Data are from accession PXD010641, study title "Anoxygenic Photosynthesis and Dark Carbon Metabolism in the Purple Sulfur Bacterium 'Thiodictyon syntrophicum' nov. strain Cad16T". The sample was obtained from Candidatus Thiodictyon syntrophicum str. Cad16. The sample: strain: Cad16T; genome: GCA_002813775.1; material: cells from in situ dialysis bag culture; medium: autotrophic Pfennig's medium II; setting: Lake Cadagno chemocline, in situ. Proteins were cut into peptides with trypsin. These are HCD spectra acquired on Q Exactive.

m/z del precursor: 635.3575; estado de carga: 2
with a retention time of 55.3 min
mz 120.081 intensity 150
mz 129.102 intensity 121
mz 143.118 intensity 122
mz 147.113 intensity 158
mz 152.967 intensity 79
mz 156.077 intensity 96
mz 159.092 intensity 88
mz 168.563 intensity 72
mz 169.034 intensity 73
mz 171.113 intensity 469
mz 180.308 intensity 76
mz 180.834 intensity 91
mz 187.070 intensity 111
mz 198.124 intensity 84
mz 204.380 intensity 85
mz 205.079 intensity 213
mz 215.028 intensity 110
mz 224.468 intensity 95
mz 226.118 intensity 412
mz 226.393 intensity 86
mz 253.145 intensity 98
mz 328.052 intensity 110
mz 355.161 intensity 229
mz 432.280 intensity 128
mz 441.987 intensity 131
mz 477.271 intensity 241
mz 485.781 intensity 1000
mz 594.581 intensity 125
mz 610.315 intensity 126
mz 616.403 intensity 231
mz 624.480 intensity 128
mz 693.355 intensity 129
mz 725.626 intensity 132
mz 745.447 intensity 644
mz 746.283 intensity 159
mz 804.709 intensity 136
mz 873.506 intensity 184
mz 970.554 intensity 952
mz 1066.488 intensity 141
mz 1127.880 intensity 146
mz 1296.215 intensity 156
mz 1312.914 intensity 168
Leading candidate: LGEPQEALATLK
Certainty: almost certain, 99%
PTMs: none | Formula: C56H96N14O19 | Calculated mass: 1268.6976 Da | Precursor error: +2.2 ppm | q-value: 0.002 | Source protein: Uncharacterized protein (THSYN_22205, A0A2K8UCR9) | Protein's organism: Candidatus Thiodictyon | Observed mass: 1268.700 Da | Stretches of unproven order: L1-G2, A7-L8, A9-L11
Explained peaks: y1-H2O 129.102, a2 143.118, y1 147.113, b2 171.113, int GE 187.070, int PQ-CO 198.124, int PQ 226.118, int EPQ 355.161, y4 432.280, y9-NH3++ 477.271, y9++ 485.781, int PQEALA 610.315, y6 616.403, y7 745.447, y8 873.506, y9 970.554